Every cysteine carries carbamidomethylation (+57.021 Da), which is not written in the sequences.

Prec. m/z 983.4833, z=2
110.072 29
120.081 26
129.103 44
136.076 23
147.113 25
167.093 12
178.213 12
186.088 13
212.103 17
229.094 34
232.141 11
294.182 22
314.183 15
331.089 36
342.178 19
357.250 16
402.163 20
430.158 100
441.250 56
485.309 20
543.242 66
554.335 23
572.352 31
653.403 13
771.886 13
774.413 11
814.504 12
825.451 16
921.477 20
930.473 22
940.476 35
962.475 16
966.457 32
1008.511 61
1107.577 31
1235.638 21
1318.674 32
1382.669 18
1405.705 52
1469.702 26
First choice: [Acetyl]-FLGHSM[Oxidation]QVSFSDNLLGR
ID confidence: firm
Modifications: acetylation on the N-terminus and oxidation on M6 | Molecular formula: C86H132N24O27S | Error: +5.4 ppm
Peak labels: 110.072: Imm-H | 120.081: Imm-F | 232.141: y2+ | 342.178: b3-H2O+ | 572.352: y5+ | 774.413: y7+ | 921.477: y8+ | 1008.511: y9+ | 1107.577: y10+ | 1235.638: y11+ | 1318.674: y12-CH4SO+ | 1382.669: y12+ | 1405.705: y13-CH4SO+ | 1469.702: y13+

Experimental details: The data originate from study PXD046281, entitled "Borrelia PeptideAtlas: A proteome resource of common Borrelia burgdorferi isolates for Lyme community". The sample originates from Borreliella burgdorferi. Sample conditions: run type: fraction series; strain: B31-5A4; extract: total proteome, high pH reversed-phase fractionation; fraction: fraction 10.